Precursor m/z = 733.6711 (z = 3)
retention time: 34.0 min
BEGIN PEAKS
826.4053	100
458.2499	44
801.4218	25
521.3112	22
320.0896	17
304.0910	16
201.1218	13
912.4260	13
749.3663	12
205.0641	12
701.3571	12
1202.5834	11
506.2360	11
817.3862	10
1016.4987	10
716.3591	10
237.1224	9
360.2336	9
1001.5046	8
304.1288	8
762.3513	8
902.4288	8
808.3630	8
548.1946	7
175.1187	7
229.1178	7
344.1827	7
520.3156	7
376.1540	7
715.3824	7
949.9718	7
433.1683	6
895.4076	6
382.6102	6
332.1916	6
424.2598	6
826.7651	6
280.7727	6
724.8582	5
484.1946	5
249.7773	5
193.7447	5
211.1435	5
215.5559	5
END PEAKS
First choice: DLM[Oxidation]GDPGPNEGVVNSPEDGRK (confidence 0.90)
Formula: C89H143N27O36S | Precursor mass error: +0.2 ppm | Matched intensity: 46% | Backbone bonds with an ion: 9 of 20 | Stretches of unproven order: D1-L2, P6-G7, P8-V12, N14-S15, P16-D18, G19-K21
Fragment ions: y3 = 360.2336; y6 = 701.3571; y8 = 902.4288; y9 = 1001.5046; y14 2+ = 749.3663; y16 2+ = 826.4053; y18 2+ = 912.4260; b2 = 229.1178; b3 = 376.1540; b4 = 433.1683; b5 = 548.1946; y16-H2O 2+ = 817.3862; a2 = 201.1218; int(M[Oxidation]G) = 205.0641; int(M[Oxidation]GD) = 320.0896

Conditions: The sample originates from Maribacter sp. MAR_2009_72. Recorded for this sample: strain: MAR_2009_72 (DSM 29384); material: cells; medium: HaHa_100V with 0.3 g/L casamino acids; treatment: galactose; dose: 2 g/L; time: harvest at OD600 0.25. The digesting enzyme was trypsin. Spectra were acquired by HCD fragmentation; the instrument was Q Exactive HF.